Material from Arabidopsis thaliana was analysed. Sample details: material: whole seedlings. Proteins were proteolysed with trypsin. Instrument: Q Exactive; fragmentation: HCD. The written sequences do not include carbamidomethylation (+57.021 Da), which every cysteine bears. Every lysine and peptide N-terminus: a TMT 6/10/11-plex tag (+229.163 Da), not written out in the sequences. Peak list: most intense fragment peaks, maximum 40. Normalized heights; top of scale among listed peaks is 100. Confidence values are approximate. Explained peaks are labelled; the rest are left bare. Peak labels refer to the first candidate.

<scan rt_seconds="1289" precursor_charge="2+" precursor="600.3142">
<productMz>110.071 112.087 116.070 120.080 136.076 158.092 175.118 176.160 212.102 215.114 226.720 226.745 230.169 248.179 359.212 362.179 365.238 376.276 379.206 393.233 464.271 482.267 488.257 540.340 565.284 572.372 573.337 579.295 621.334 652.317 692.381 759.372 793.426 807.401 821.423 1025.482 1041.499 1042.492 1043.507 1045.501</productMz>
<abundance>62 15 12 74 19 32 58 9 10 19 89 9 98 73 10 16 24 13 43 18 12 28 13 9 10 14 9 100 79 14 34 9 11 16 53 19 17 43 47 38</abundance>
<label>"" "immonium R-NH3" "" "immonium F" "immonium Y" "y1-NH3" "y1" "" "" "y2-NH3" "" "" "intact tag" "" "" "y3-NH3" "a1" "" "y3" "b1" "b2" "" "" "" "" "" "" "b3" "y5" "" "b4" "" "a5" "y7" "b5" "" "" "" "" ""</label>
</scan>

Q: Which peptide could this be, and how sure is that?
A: YADIEFGR
Est. probability: 99%
Not ruled out: none found

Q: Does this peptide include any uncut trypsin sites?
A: Missed sites: 0.

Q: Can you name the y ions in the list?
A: y1, y3, y5 and y7.

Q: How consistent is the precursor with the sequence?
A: We calculate m/z 600.3165, so the error is -3.9 ppm.